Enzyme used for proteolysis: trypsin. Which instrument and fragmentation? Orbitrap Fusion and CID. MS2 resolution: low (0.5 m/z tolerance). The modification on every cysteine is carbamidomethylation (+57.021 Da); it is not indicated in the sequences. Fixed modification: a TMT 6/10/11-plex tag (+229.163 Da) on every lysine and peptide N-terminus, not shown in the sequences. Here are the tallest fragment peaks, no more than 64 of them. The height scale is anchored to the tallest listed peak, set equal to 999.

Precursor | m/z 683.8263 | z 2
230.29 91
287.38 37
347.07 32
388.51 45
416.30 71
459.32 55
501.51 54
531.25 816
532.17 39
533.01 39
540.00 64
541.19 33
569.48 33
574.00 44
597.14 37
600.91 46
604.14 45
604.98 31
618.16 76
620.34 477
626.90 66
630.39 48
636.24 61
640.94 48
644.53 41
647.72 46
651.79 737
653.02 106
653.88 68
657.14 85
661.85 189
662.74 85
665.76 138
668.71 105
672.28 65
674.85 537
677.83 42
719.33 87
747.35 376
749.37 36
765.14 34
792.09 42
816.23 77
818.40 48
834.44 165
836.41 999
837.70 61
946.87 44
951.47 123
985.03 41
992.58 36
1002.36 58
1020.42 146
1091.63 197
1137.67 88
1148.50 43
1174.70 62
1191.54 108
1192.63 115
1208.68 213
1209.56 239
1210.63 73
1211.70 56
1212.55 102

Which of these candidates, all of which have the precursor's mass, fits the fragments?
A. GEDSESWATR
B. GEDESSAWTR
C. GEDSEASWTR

A, which is GEDSESWATR. Count of matched b and y ions: 16 for A, 12 for B and 13 for C.

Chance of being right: 99%
Ions assigned:
* 347.07 = y3
* 416.30 = b2
* 531.25 = b3
* 532.17 = b3 isotope
* 620.34 = y5
* 674.85 = precursor-H2O++
* 719.33 = a5
* 747.35 = b5
* 749.37 = y6
* 818.40 = y7-H2O
* 834.44 = b6
* 836.41 = y7
* 951.47 = y8
* 1002.36 = b7-H2O
* 1020.42 = b7
* 1091.63 = b8
* 1192.63 = b9